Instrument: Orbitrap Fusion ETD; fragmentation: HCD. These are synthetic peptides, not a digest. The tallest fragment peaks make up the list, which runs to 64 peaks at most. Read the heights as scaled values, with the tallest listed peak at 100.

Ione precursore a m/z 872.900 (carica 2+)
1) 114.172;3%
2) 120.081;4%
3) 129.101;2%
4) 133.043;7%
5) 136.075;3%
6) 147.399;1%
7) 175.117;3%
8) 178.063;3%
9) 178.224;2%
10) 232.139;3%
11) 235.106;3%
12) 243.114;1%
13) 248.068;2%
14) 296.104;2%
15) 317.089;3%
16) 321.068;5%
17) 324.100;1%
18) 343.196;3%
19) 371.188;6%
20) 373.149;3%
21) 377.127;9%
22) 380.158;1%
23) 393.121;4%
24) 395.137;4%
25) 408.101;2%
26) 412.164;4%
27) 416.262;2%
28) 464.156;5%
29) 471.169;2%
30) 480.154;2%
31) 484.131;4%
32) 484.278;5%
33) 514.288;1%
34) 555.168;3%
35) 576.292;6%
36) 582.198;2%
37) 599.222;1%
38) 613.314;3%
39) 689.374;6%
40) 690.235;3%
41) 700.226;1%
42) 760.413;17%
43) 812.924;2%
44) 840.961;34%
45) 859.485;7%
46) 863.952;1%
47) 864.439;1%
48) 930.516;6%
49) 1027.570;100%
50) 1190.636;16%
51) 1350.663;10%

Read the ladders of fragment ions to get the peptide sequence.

The precursor, m/z 872.900 with charge state 2+, has neutral mass 1743.785 Da.

Reading from the C-terminal end, the y series starts at water plus a proton (19.018):
y1 175.117: +156.099 = R
y2 232.139: +57.022 = G
y4 416.262: +184.123 = a gap consistent with A + L/I
y5 576.292: +160.030 = C(+57.02)
y6 689.374: +113.082 = L/I
y7 760.413: +71.039 = A
y8 859.485: +99.072 = V
y9 930.516: +71.031 = A
y10 1027.570: +97.054 = P
y11 1190.636: +163.066 = Y
y12 1350.663: +160.027 = C(+57.02)
Gap from the last y ion to MH+: 394.13 = a gap, not read here

Stepping through the b ions from the N-terminus, beginning from a proton (1.007):
b2 235.106: +234.099 = a gap consistent with A + Y, or F + S, or H + P
b3 395.137: +160.031 = C(+57.02)
b4 555.168: +160.031 = C(+57.02)

From these steps alone: [234.099]C[Carbamidomethyl]C[Carbamidomethyl]YPAVALC[Carbamidomethyl][184.123]GR. L is written for L/I.

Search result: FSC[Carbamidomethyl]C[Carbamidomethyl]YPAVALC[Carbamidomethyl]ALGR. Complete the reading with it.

FS weighs 234.100, for the gap of 234.099.
AL weighs 184.121, for the gap of 184.123.
The whole peptide comes to 1743.790 Da, against 1743.785 measured.

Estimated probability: 99%
Explained peaks: {"y1": 175.12, "y2": 232.14, "y4": 416.26, "y5": 576.29, "y6": 689.37, "y7": 760.41, "y8": 859.49, "y9": 930.52, "y10": 1027.57, "y10++": 514.29, "y11": 1190.64, "y12": 1350.66, "b2": 235.11, "b3": 395.14, "b4": 555.17, "b3-H2O": 377.13, "b5-H2O": 700.23, "internal SC[Carbamidomethyl]": 248.07, "internal C[Carbamidomethyl]Y-CO": 296.10, "internal C[Carbamidomethyl]C[Carbamidomethyl]": 321.07, "internal C[Carbamidomethyl]Y": 324.10, "internal SC[Carbamidomethyl]C[Carbamidomethyl]": 408.10, "internal C[Carbamidomethyl]C[Carbamidomethyl]Y": 484.13, "immonium F": 120.08, "immonium C(cam)": 133.04, "immonium Y": 136.08}